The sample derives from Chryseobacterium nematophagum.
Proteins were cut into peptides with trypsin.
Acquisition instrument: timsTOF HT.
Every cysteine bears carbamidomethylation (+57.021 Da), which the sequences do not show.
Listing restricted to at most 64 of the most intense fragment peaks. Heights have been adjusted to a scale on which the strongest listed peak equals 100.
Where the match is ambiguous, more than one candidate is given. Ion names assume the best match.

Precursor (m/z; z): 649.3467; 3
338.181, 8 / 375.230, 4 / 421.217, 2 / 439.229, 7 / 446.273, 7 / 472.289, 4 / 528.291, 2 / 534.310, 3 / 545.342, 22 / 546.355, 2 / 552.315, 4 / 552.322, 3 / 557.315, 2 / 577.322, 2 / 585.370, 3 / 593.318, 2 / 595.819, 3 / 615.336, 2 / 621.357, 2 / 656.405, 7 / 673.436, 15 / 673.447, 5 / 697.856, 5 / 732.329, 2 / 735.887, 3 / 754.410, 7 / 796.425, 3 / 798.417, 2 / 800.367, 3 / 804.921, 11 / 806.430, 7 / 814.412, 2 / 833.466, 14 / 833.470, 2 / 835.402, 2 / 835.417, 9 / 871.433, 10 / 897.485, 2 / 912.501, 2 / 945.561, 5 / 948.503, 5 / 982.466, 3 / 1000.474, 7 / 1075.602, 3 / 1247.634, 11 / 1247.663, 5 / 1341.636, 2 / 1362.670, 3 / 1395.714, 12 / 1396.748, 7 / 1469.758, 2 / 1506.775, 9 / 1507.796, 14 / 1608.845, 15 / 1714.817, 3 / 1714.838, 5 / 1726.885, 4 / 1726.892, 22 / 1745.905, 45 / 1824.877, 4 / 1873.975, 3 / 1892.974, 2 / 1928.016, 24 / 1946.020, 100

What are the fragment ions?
[(338.181, "b3"), (375.230, "y3"), (421.217, "b4-18"), (439.229, "b4"), (446.273, "y4"), (534.310, "b5-18"), (545.342, "y5"), (552.315, "b5"), (595.819, "y10^2"), (656.405, "y6-17"), (673.436, "y6"), (697.856, "y12^2"), (754.410, "y13^2"), (804.921, "y14^2"), (833.466, "y7"), (871.433, "b8"), (982.466, "b9-18"), (1000.474, "b9"), (1075.602, "y9"), (1247.634, "y11"), (1507.796, "y13"), (1608.845, "y14"), (1745.905, "y15"), (1946.020, "precursor")]

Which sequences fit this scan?
1) SLHTLFGDELCKVASLR	99%